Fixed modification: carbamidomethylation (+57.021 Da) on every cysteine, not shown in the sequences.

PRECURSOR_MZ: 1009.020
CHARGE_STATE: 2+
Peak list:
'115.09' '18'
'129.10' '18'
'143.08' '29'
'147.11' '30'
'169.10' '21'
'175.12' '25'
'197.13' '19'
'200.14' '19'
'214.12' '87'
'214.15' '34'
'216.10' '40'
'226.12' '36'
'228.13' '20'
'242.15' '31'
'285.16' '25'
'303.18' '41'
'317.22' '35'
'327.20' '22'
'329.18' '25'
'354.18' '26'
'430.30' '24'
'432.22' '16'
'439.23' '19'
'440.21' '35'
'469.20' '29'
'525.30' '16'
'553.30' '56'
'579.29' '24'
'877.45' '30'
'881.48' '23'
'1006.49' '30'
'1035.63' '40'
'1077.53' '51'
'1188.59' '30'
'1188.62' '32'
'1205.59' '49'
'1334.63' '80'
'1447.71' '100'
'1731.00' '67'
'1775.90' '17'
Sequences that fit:
- QLTNILEQAENALFEGAR (very high)
PTMs: none
Molecular formula: C87H141N25O30
Intensity explained: 54%
Bonds covered: 11 of 17
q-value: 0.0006
Peak labels:
175.12 → y_1
200.14 → internal NI-CO
214.15 → a_2
216.10 → internal TN
228.13 → internal NI
242.15 → b_2
303.18 → y_3
329.18 → internal LTN
432.22 → y_4
439.23 → b_4-H2O
440.21 → b_4-NH3
553.30 → b_5-NH3
579.29 → y_5
877.45 → y_8
1006.49 → y_9
1077.53 → y_10
1205.59 → y_11
1334.63 → y_12
1447.71 → y_13
1775.90 → y_16

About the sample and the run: Species in the dataset: Spodoptera frugiperda and Trichoplusia ni. Recorded for this sample: strain: Sf21; material: cells; extract: tryptic peptides, high pH reversed-phase prefractionated; method: MaxQuant Andromeda peak list, HCD FTMS. Protease: trypsin. These are deconvoluted peaks, so an ion of higher charge, the precursor included, can appear at its 1+ m/z.